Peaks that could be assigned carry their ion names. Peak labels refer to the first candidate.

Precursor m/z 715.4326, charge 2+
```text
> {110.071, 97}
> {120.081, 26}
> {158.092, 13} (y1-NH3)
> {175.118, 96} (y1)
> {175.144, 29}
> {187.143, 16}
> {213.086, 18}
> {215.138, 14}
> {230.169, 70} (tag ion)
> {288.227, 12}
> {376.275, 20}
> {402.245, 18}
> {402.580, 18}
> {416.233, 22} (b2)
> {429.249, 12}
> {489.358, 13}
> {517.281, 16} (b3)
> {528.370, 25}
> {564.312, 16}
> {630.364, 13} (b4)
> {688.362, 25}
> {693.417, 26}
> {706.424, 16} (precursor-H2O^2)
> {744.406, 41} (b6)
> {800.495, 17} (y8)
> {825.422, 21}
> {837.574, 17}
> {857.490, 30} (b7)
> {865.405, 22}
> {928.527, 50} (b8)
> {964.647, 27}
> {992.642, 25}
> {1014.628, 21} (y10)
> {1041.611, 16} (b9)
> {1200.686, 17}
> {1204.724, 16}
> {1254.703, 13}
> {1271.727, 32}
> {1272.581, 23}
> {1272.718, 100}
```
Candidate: [TMT6plex]-GETLGGIAITLR
Conf.: 99%
Monoisotopic mass: 1428.8503 Da
Error: +0.2 ppm
Bonds covered: 8 of 11
Observed mass: 1428.851 Da
Order not fixed by the main ion series: G1-E2, T10-L11

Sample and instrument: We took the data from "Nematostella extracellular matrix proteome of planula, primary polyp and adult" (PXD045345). Organism: Nematostella vectensis. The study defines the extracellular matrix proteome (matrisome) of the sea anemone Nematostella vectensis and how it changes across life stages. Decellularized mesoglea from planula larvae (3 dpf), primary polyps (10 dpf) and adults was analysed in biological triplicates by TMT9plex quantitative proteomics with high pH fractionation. Sample conditions: material: decellularized mesoglea (extracellular matrix). The proteins were cleaved with trypsin. MS instrument: Q Exactive.